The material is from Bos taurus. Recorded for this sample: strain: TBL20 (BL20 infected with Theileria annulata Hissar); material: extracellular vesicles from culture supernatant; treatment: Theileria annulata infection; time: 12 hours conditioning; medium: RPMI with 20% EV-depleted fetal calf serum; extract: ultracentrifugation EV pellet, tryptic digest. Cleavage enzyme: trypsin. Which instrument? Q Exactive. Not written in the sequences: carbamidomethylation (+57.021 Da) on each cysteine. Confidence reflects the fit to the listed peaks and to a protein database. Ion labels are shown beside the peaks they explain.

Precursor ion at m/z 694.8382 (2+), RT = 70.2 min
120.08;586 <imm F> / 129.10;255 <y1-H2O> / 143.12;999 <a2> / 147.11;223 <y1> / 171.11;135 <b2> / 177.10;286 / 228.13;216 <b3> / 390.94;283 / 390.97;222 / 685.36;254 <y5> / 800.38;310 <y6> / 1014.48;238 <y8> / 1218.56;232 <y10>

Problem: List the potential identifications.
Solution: GIGFDVDYDFLK (very high, 99%)